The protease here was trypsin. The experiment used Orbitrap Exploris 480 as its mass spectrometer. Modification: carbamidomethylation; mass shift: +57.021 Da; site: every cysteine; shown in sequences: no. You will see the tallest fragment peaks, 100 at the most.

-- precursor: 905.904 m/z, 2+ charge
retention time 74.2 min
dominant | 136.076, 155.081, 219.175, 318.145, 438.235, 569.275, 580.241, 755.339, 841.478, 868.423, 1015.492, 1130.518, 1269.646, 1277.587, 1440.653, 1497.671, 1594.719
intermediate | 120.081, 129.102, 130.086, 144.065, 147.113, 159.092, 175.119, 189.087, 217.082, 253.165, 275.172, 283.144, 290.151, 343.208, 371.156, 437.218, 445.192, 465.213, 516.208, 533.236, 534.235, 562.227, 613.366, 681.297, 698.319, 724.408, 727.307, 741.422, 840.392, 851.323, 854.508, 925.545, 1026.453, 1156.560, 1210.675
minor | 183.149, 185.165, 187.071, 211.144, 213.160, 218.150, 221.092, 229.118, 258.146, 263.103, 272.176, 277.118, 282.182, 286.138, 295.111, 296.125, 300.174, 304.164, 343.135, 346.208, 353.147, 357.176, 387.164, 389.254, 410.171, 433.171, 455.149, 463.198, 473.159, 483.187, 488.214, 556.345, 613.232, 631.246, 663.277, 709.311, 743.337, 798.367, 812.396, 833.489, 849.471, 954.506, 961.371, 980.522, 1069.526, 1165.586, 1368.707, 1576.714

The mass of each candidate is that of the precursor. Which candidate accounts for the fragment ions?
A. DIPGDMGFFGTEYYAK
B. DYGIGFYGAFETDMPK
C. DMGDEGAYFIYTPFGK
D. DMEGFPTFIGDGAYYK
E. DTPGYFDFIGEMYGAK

Answer: E
Tally of matched b and y ions: 3 for A, 1 for B, 1 for C, 1 for D and 16 for E.

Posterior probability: 99%
Assigned peaks: 1277.587 (y11) | 755.339 (y7) | 1130.518 (y10) | 1594.719 (y14) | 1015.492 (y9) | 868.423 (y8) | 155.081 (internal-PG) | 1497.671 (y13) | 318.145 (internal-PGY) | 580.241 (internal-PGYFD) | 136.076 (imm Y) | 438.235 (y4) | 569.275 (y5) | 1440.653 (y12) | 275.172 (y3) | 120.081 (imm F) | 189.087 (a2) | 465.213 (internal-PGYF) | 698.319 (y6) | 147.113 (y1) | 129.102 (y1-18) | 727.307 (internal-PGYFDF) | 516.208 (b5-18) | 371.156 (b4) | 217.082 (b2) | 130.086 (y1-17) | 295.111 (internal-MY) | 353.147 (b4-18) | 663.277 (b6-18) | 218.150 (y2) | 221.092 (internal-GY) | 258.146 (y3-17) | 263.103 (internal-FD) | 1576.714 (y14-18) | 296.125 (b3-18) | 410.171 (internal-FDF) | 187.071 (internal-GE) | 286.138 (a3) | 483.187 (internal-GYFD)